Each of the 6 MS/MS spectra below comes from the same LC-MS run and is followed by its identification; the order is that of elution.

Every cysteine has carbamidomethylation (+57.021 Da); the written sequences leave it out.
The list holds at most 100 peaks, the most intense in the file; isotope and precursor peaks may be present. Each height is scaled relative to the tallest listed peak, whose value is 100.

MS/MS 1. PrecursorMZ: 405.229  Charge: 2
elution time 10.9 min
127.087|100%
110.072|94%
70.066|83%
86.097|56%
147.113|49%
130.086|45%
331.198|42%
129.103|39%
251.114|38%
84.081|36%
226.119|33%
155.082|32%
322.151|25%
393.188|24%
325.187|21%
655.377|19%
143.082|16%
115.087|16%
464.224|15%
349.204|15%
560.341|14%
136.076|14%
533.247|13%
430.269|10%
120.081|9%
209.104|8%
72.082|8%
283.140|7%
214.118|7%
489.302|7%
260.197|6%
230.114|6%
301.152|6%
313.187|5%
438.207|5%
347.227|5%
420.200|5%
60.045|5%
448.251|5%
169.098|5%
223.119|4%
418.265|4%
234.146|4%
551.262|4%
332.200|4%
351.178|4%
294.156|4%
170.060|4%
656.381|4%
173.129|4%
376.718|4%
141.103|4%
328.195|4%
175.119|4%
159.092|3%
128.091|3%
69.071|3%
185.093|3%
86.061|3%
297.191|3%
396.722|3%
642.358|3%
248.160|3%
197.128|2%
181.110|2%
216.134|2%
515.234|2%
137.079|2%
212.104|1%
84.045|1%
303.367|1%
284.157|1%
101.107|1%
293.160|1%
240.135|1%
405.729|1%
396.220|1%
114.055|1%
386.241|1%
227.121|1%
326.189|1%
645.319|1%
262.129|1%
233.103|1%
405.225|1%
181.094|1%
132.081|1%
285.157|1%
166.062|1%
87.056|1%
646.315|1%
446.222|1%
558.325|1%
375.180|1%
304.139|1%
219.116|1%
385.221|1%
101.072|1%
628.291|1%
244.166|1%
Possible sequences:
- GPPQVPSK (prob. 99%)
Formula: C36H60N10O11; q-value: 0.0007; Protein match: Exocyst complex component 8 (EXOC8, A0ABI7XLJ6); Measured neutral mass: 808.443 Da
Assignments:
60.045: imm. S
70.066: imm. P
72.082: imm. V
84.045: imm. Q-NH3
84.081: imm. K-NH3
101.072: imm. Q
101.107: imm. K
127.087: a2
128.091: a2 isotope
129.103: y1-H2O
130.086: y1-NH3
147.113: y1
155.082: b2
216.134: y2-H2O
234.146: y2
313.187: y3-H2O
325.187: internal-PQV
326.189: internal-PQV isotope
328.195: y6(2+)
331.198: y3
332.200: y3 isotope
376.718: y7(2+)
396.220: parent-H2O(2+)
430.269: y4
558.325: y5
646.315: b7-NH3
655.377: y6
656.381: y6 isotope

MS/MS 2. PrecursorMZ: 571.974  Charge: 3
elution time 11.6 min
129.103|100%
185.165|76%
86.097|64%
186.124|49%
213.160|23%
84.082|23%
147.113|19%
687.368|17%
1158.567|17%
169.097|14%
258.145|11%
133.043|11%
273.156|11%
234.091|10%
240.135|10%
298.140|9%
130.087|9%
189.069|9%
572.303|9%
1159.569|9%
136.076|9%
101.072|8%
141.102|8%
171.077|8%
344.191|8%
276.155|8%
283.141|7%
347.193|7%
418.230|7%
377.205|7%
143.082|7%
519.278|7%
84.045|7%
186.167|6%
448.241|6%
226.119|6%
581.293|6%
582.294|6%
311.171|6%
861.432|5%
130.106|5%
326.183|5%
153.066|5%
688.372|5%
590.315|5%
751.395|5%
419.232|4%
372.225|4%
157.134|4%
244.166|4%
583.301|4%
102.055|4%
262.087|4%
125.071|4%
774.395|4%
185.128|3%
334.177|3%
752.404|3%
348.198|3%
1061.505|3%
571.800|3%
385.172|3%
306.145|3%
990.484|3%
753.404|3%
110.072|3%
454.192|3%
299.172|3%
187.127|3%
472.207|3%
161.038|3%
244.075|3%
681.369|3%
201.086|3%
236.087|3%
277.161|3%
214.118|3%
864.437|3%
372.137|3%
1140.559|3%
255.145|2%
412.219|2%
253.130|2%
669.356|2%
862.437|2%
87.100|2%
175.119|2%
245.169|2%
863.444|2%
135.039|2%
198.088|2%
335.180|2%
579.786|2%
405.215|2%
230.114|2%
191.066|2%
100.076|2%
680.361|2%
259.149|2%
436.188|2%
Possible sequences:
- VLASGKPAESSPAAATEK (prob. 99%)
Formula: C73H124N20O27; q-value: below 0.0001; Measured neutral mass: 1712.900 Da
Assignments:
84.045: imm. E-H2O
84.082: imm. K-NH3
86.097: imm. L/I
87.100: imm. L/I isotope
102.055: imm. E
129.103: y1-H2O
130.087: y1-NH3
130.106: y1-H2O isotope
147.113: y1
185.165: a2
186.167: a2 isotope
213.160: b2
214.118: internal-AAA
240.135: internal-PAA
255.145: internal-SGK-H2O
258.145: y2-H2O
259.149: y2-H2O isotope
273.156: internal-SGK
276.155: y2
277.161: y2 isotope
298.140: internal-PAE
311.171: internal-PAAA
344.191: y7(2+)
377.205: y3
385.172: internal-PAES
412.219: internal-PAAAT
448.241: y4
472.207: internal-PAESS
519.278: y5
579.786: y12(2+)
590.315: y6
669.356: b15(2+)
687.368: y7
688.372: y7 isotope
774.395: y8
861.432: y9
862.437: y9 isotope
863.444: y9 2nd isotope
1061.505: y11
1140.559: y12-H2O
1158.567: y12
1159.569: y12 isotope
Probable co-eluting peptide: CTQAVYAAEK [z=2] - b2 262.087, y3 347.193, y4 418.230, y5 581.293, y6 680.361, y7 751.395

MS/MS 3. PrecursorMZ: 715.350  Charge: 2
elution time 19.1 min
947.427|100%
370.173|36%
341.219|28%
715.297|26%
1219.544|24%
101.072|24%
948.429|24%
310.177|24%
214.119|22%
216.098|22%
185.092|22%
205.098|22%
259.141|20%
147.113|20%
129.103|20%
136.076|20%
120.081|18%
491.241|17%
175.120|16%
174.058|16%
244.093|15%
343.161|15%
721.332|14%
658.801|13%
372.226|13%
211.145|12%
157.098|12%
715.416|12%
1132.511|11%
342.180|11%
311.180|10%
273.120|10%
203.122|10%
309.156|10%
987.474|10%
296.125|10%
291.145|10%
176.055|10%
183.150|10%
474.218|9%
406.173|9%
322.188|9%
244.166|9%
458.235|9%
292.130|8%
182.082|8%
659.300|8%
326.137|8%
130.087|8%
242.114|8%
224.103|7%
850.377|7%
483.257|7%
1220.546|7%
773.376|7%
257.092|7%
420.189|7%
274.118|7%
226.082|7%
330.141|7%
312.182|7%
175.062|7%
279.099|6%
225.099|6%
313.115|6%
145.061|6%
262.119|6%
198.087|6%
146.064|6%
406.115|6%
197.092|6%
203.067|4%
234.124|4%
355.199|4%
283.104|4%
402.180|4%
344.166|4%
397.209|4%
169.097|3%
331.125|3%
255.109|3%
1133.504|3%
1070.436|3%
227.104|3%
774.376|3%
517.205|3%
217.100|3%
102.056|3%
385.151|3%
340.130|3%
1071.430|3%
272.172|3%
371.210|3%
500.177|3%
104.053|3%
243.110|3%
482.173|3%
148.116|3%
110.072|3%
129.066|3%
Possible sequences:
- IPSGQPETEGVCR (prob. 99%)
Formula: C58H96N18O22S; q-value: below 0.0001; Protein match: DHHA2 domain-containing protein (PRUNE1, A0ABI8A2M2); Measured neutral mass: 1428.685 Da
Assignments:
101.072: imm. Q
102.056: imm. E
175.120: y1
183.150: a2
211.145: b2
224.103: internal-PSG-H2O
242.114: internal-PSG
255.109: internal-SGQ-H2O
273.120: internal-SGQ
355.199: b4
370.173: internal-PSGQ
474.218: y8(2+)
483.257: b5
491.241: y4
658.801: y12(2+)
659.300: y12(2+) isotope
721.332: y6
850.377: y7
947.427: y8
948.429: y8 isotope
1132.511: y10
1219.544: y11
1220.546: y11 isotope

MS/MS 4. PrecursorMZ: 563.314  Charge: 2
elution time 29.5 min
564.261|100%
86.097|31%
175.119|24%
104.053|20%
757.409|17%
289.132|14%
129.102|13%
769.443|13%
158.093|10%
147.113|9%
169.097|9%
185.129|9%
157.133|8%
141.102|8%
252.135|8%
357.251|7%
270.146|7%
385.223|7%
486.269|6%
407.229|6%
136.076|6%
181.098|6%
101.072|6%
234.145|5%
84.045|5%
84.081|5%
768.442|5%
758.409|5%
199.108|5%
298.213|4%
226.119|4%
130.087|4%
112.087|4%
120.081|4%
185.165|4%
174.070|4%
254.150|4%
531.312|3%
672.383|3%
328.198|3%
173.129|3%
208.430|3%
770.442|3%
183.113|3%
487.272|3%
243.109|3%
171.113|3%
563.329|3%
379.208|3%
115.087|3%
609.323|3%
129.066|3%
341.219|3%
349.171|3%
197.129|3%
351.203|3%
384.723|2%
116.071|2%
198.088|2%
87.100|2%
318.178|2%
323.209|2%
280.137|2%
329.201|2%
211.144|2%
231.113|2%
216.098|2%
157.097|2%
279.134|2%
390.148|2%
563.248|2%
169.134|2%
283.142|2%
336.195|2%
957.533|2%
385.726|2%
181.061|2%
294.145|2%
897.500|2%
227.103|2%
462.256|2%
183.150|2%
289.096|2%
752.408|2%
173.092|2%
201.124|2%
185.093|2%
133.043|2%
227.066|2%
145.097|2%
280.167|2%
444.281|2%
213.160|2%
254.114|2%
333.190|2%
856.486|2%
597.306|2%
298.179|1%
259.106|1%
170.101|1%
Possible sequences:
- APTVPESSPLK (prob. 99%)
Formula: C50H84N12O17; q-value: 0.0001; Protein match: Ankyrin 3 (ANK3, A0ABI7YPN3); Measured neutral mass: 1124.613 Da
Assignments:
84.045: imm. E-H2O
84.081: imm. K-NH3
86.097: imm. L/I
87.100: imm. L/I isotope
129.102: y1-H2O
130.087: y1-NH3
141.102: a2
147.113: y1
169.097: b2
170.101: b2 isotope
252.135: b3-H2O
270.146: b3
280.167: internal-PTV-H2O
298.179: internal-PTV
351.203: b4-H2O
357.251: y3
379.208: y7(2+)
444.281: y4
531.312: y5
757.409: y7
758.409: y7 isotope
856.486: y8
957.533: y9

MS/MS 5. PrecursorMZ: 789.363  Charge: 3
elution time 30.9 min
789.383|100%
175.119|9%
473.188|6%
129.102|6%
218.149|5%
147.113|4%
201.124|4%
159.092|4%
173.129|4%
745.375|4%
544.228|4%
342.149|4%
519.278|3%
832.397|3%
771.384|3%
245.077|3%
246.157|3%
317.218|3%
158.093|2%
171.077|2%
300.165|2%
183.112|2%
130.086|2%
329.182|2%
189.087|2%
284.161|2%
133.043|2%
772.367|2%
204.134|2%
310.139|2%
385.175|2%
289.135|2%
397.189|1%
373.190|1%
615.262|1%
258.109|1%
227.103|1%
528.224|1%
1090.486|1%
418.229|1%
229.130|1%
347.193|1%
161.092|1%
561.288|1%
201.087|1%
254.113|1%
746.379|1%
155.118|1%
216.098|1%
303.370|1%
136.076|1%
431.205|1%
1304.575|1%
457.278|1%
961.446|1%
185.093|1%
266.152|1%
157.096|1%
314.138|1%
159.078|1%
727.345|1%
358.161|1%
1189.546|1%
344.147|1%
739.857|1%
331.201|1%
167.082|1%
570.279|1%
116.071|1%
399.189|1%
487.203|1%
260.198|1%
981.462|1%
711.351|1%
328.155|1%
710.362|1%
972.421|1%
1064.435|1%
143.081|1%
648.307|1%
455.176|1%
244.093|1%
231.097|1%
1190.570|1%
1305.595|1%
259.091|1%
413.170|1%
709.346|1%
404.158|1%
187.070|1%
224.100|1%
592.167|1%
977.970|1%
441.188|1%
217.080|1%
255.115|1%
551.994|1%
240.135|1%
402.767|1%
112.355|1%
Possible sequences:
- LSTSQDAACKDVEESPETAEAK (prob. 99%)
Formula: C95H156N26O42S; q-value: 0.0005; Protein match: Protein phosphatase 6 regulatory subunit 3 (PPP6R3, A0ABI8APV4); Measured neutral mass: 2365.067 Da
Assignments:
129.102: y1-H2O
130.086: y1-NH3
133.043: imm. C(cam)
147.113: y1
173.129: a2
183.112: b2-H2O
201.124: b2
218.149: y2
258.109: internal-DAA
284.161: b3-H2O
329.182: y3-H2O
344.147: internal-DVE
347.193: y3
358.161: internal-VEE
373.190: y7(2+)
399.189: internal-PETA
404.158: internal-CKD
418.229: y4
431.205: internal-AACK
473.188: internal-DVEE
519.278: y5
615.262: b6-NH3
648.307: y6
745.375: y7
746.379: y7 isotope
832.397: y8
961.446: y9
1090.486: y10
1189.546: y11
1304.575: y12

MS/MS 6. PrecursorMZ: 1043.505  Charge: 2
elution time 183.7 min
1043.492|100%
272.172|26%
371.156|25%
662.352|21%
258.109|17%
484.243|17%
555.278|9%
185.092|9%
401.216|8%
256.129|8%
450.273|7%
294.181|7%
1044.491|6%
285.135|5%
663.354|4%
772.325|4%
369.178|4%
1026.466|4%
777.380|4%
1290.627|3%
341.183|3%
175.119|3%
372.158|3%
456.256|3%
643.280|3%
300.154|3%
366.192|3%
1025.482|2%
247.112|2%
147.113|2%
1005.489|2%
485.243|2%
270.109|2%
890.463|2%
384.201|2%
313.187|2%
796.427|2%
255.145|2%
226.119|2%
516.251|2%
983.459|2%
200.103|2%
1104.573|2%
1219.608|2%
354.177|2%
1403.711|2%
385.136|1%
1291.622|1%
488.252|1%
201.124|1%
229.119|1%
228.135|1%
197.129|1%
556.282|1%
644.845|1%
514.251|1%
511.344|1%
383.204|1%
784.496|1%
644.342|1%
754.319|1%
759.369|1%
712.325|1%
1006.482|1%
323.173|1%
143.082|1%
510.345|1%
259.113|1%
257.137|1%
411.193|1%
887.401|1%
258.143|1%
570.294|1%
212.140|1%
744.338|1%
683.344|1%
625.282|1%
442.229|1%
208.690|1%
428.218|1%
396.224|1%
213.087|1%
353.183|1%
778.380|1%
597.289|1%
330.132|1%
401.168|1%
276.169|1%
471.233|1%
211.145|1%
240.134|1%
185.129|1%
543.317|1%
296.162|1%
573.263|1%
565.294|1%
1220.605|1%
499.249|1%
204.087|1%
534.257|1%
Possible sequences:
- (ac)-AAADLAQIADVDIDPDGVFK (prob. 90%)
Formula: C92H144N22O33; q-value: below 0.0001; Protein match: 14 kDa phosphohistidine phosphatase (PHPT1, A0ABI8AJE9); Measured neutral mass: 2084.995 Da
Assignments:
143.082: internal-AA
147.113: y1
185.092: b2
185.129: internal-LA
200.103: internal-AQ
201.124: internal-DL-CO
213.087: internal-DP
228.135: a3
229.119: internal-DL
256.129: b3
258.109: internal-AAD
259.113: internal-AAD isotope
270.109: internal-PDG
276.169: y2-H2O
294.181: y2
300.154: internal-ADL
313.187: internal-LAQ
330.132: internal-DVD
369.178: internal-PDGV
371.156: b4
372.158: b4 isotope
385.136: internal-DPDG
401.168: internal-ADVD
428.218: internal-DLAQ
450.273: y4
484.243: b5
485.243: b5 isotope
555.278: b6
556.282: b6 isotope
565.294: y5
644.342: y6-H2O
662.352: y6
663.354: y6 isotope
683.344: b7
759.369: y7-H2O
777.380: y7
778.380: y7 isotope
796.427: b8
890.463: y8
1005.489: y9
1290.627: y12
1291.622: y12 isotope
1403.711: y13

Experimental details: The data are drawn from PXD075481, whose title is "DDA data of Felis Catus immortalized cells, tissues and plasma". Sample source (organism): Felis catus. The peptides come from proteins digested with trypsin. Instrument and fragmentation method: Q Exactive HF, HCD.